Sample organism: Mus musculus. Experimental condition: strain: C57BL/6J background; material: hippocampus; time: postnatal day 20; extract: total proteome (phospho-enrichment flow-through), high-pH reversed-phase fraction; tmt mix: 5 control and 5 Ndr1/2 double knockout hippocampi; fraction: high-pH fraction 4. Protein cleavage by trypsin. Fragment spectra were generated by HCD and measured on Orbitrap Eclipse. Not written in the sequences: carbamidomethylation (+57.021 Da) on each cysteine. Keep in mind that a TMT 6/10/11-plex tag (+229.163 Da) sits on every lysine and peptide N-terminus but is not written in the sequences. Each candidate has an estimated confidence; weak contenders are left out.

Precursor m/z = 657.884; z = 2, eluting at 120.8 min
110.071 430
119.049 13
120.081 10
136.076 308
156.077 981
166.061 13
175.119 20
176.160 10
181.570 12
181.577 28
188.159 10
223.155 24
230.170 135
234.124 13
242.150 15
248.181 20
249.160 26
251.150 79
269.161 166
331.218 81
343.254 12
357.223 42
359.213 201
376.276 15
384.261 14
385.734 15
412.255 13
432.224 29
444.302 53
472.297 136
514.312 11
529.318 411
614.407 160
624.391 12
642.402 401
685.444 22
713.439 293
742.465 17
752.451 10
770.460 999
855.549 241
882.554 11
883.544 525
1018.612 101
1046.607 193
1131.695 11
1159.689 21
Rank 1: ELGIAGLYLH (prob. 0.99)
Matched intensity: 95%
Backbone bonds with an ion: 9 of 9
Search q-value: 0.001
Measured neutral mass: 1313.753 Da
Specificity: one end was not made by the enzyme
Annotated peaks:
m/z 110.07: imm. H
m/z 136.08: imm. Y
m/z 156.08: y1
m/z 230.17: cleaved tag
m/z 242.15: internal GIA
m/z 251.15: y2-H2O
m/z 269.16: y2
m/z 331.22: a1
m/z 359.21: b1
m/z 432.22: y3
m/z 444.30: a2
m/z 472.30: b2
m/z 529.32: b3
m/z 614.41: a4
m/z 624.39: b4-H2O
m/z 642.40: b4
m/z 685.44: a5
m/z 713.44: b5
m/z 742.47: a6
m/z 752.45: b6-H2O
m/z 770.46: b6
m/z 855.55: a7
m/z 883.54: b7
m/z 1018.61: a8
m/z 1046.61: b8
m/z 1131.70: a9
m/z 1159.69: b9